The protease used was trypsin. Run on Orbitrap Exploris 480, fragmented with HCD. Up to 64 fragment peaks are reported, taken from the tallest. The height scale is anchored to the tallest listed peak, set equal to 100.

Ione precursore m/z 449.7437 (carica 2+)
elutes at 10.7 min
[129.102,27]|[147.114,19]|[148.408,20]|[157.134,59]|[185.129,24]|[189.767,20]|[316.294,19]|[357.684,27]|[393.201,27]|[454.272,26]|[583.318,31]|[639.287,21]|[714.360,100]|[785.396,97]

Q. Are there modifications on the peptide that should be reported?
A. Modifications to report: none.

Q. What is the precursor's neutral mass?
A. Taking the proton mass 1.00728 off the m/z and then multiplying by 2 gives 897.473 Da.

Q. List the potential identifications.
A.
  LAMEHGLK (confident, 99%)

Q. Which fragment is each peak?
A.
ion	m/z
y1-H2O+	129.102
y1+	147.114
a2+	157.134
b2+	185.129
y6++	357.684
y7++	393.201
y4+	454.272
y5+	583.318
b6+	639.287
y6+	714.360
y7+	785.396

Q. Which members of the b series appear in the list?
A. b2 and b6.

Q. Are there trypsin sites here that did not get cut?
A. Missed sites: 0.

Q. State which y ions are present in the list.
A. y1, y4, y5, y6 and y7.